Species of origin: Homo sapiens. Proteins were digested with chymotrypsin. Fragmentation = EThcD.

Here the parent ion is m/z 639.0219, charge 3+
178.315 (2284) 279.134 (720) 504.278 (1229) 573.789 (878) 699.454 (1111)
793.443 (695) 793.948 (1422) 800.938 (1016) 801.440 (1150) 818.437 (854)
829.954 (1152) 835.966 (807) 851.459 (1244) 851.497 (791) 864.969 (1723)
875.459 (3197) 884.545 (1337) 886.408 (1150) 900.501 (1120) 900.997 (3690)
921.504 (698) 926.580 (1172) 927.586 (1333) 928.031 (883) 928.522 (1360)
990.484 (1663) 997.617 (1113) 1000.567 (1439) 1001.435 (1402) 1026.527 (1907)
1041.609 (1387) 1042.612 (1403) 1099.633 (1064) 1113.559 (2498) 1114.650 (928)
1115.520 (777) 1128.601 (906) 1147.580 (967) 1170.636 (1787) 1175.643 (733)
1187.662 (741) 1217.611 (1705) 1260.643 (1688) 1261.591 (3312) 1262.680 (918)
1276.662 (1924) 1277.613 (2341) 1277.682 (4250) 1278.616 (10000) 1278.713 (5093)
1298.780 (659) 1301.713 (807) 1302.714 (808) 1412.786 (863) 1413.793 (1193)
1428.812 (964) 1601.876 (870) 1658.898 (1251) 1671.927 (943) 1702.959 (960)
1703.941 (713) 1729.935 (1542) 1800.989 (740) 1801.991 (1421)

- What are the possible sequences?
  1. GIAGSTNVTGDQVKKLDVL: confident

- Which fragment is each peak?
  c6: 504.28
z6: 699.45
c16++: 793.95
z15++: 800.94
z15++ isotope: 801.44
c9: 818.44
c17++: 851.46
z17++: 864.97
c10: 875.46
c18++: 901.00
z18++: 921.50
z8: 926.58
z8+H: 927.59
c11: 990.48
z9: 1041.61
z9+H: 1042.61
z10+H: 1099.63
y10: 1114.65
c13: 1217.61
z13: 1412.79
z13+H: 1413.79
y13: 1428.81
z15+H: 1601.88
z16+H: 1658.90
z17+H: 1729.94
c18: 1800.99
c18 isotope: 1801.99

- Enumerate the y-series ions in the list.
  y10 and y13.

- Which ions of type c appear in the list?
  c6, c9, c10, c11, c13, c16, c17 and c18.

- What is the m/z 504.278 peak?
  m/z 504.278 is labelled c6, which refers to the first 6 residues (GIAGST), charge 1+.